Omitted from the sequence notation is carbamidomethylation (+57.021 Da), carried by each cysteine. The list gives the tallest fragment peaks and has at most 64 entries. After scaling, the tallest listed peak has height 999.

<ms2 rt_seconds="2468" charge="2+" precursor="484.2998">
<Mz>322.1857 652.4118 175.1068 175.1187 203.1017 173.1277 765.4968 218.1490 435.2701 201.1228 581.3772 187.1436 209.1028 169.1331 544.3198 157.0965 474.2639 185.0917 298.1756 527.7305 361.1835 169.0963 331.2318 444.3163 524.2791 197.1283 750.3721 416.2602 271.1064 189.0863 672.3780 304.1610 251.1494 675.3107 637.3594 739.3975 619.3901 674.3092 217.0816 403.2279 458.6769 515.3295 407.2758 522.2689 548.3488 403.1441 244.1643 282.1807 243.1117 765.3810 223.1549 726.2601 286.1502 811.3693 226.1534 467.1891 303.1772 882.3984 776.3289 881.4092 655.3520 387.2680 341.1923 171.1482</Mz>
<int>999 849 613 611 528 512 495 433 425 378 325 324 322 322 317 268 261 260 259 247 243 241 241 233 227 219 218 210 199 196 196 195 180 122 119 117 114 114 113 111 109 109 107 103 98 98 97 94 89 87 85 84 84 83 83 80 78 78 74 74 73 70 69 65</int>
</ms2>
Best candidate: TTIAHIIAK (near certain)
Calculated monoisotopic mass: 966.5862 Da
Precursor mass error: -1.2 ppm
Backbone bonds with an ion: 6 of 8
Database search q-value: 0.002
Observed mass: 966.585 Da
Interpreted peaks: {"322.1857": "IAH internal", "652.4118": "y6+", "175.1068": "a2+", "203.1017": "b2+", "765.4968": "y7+", "218.1490": "y2+", "435.2701": "IAHI internal", "201.1228": "y2-NH3+", "581.3772": "y5+", "185.0917": "b2-H2O+", "298.1756": "b3-H2O+", "331.2318": "y3+", "444.3163": "y4+", "524.2791": "b5+", "637.3594": "b6+"}

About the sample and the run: Taxonomy: Nitrospira marina Nb-295. Conditions of this sample: strain: Nb-295; material: cells. Protease for the digest: trypsin. Analysis was carried out on Q Exactive.